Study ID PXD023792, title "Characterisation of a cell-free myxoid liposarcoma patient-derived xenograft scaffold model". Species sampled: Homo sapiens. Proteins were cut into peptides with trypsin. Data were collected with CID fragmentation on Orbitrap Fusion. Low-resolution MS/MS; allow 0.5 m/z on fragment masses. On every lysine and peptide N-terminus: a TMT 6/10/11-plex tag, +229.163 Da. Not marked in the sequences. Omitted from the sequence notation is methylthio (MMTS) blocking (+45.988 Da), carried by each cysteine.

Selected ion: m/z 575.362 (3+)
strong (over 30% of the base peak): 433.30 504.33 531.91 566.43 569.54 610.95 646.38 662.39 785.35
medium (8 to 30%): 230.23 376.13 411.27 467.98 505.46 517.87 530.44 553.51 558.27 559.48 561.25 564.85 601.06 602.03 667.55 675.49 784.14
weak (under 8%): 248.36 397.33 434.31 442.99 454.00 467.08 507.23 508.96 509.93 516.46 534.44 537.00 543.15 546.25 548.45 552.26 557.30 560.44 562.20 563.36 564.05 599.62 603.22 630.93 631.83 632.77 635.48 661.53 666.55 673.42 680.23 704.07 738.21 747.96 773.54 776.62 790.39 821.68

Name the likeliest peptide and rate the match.
KYALQSAAGK
Estimated probability: 99%

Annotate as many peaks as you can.
- 376.13: y1
- 433.30: y2
- 504.33: y3
- 662.39: y5
- 790.39: y6
- 411.27: b3++
- 467.98: b4++
- 531.91: b5++
- 610.95: b7++
- 646.38: b8++
- 558.27: y4-NH3
- 566.43: b6-H2O++
- 602.03: b7-H2O++
- 559.48: a1
- 434.31: y2 M+1
- 505.46: y3 M+1

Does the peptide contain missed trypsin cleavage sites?
1, C-terminal to K1.